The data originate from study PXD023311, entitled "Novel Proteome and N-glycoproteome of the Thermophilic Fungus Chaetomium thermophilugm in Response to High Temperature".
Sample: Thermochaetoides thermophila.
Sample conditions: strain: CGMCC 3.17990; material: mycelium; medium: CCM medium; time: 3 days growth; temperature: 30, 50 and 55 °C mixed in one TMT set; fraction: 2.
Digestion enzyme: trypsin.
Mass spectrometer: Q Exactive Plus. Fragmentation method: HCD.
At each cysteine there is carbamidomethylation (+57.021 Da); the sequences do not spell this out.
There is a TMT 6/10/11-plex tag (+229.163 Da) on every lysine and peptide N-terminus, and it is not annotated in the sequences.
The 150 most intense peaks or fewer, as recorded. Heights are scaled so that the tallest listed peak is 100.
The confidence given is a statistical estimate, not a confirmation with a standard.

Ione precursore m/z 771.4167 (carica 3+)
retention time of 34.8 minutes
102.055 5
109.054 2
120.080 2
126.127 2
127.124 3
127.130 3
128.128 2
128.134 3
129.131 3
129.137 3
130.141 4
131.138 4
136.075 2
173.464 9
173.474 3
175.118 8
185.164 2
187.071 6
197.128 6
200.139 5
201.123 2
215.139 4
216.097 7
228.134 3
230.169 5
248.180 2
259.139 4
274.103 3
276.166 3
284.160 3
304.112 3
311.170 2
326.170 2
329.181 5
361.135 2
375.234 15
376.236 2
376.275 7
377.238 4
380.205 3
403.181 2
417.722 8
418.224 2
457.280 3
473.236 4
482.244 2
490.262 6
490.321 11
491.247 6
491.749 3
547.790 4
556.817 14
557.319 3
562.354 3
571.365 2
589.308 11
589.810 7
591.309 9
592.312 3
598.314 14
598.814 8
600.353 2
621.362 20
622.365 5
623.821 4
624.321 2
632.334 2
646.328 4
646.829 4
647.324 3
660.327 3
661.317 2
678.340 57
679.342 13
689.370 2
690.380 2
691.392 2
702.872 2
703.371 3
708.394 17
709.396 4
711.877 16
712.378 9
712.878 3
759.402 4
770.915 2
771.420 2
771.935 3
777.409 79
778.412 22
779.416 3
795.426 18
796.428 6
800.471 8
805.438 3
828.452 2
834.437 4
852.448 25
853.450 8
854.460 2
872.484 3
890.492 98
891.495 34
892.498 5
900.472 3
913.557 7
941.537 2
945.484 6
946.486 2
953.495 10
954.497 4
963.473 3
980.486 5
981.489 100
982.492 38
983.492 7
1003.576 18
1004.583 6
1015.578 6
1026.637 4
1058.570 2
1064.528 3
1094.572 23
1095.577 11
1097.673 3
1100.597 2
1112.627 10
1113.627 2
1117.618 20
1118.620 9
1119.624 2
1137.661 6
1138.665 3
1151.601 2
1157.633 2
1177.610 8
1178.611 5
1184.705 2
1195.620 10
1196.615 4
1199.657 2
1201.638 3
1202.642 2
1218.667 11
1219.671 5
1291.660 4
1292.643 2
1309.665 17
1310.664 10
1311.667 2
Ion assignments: y1 +R (175.118); y2 +T (276.166); y3 +V (375.234); y4 +D (490.262); y5 +T (591.309); y6 +S (678.340); y7 +V (777.409); y8 +L (890.492); y9 +I (1003.576); y10 +N (1117.618); y11 +T (1218.667); b1 +F (377.238); b2 +L (490.321); b3 +M (621.362); b4 +S (708.394); b5 +S (795.426); b6 +G (852.448); b7 +E (981.489); b8 +L (1094.572); b9 +T (1195.620); b10 +N (1309.665); y2-NH3 (259.139); y4-NH3 (473.236); y6-H2O (660.327); y6-NH3 (661.317); y7-H2O++ (380.205); y8-H2O (872.484); y10-NH3 (1100.597); y11-NH3 (1201.638); b4-H2O (690.380); b6-H2O (834.437); b7-H2O (963.473); b9-H2O (1177.610); b10-H2O (1291.660); b10-NH3 (1292.643); a7 (953.495); precursor+++ (771.420); internal GE (187.071); internal LT-H2O (197.128); internal NI-CO (200.139); internal VT (201.123); internal LT (215.139); internal TN (216.097); internal NI (228.134); internal SGE (274.103); internal STD (304.112); internal LTN-H2O (311.170); internal LTN (329.181); internal SSGE (361.135); internal VSTD (403.181); Imm-E (102.055); Imm-F (120.080); whole tag (230.169); tag reporter (126.127); tag reporter (127.124); tag reporter (127.130); tag reporter (128.128); tag reporter (128.134); tag reporter (129.131); tag reporter (129.137); tag reporter (130.141); tag reporter (131.138); y3 13C (376.236); y5 13C (592.312); b3 13C (622.365); y6 13C (679.342); b4 13C (709.396); y7 13C (778.412); y7 13C2 (779.416); b5 13C (796.428); b6 13C (853.450); b6 13C2 (854.460); y8 13C (891.495); y8 13C2 (892.498); a7 13C (954.497); b7 13C (982.492); b7 13C2 (983.492); y9 13C (1004.583); b8 13C (1095.577); y10 13C (1118.620); y10 13C2 (1119.624); b9-H2O 13C (1178.611); b9 13C (1196.615); y11-NH3 13C (1202.642); y11 13C (1219.671); b10 13C (1310.664); b10 13C2 (1311.667)
Possible identities:
#1 FLMSSGELTNILVSTDVTR (confident)
Chemical formula: C98[13C]4H171N24[15N]O33S
Explained intensity: 77%
Bond coverage: 18 of 18
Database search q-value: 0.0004
Measured neutral mass: 2311.228 Da